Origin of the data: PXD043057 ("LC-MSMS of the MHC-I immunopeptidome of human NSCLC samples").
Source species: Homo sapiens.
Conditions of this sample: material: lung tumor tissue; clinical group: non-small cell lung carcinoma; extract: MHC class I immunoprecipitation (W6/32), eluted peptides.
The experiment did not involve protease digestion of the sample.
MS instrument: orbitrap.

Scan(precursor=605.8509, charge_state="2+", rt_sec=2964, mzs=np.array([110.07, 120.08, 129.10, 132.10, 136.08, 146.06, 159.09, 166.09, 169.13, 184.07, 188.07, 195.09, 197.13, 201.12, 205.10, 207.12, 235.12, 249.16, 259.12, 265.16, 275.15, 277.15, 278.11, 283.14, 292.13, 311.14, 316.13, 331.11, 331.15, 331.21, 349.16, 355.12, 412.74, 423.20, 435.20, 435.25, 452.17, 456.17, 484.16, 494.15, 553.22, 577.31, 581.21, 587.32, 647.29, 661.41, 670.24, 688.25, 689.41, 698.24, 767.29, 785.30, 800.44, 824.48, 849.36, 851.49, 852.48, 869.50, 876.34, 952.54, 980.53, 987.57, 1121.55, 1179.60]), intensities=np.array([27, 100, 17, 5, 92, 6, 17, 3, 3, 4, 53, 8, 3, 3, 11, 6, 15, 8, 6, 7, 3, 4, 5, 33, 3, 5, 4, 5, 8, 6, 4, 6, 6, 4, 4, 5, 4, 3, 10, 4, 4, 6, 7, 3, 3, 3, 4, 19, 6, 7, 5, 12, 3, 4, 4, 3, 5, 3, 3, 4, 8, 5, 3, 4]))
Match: KRQLYYQVL (95%)
Mods: none
Chemical formula: C57H91N15O14
Explained intensity: 20%
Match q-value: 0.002
Precursor neutral mass: 1209.687 Da
Residues the ladder does not order: K1-Y5
Fragment ions:
- y1, 132.10
- imm Y, 136.08
- a5, 661.41
- b5, 689.41
- a6, 824.48
- b6, 852.48
- a7, 952.54
- b7, 980.53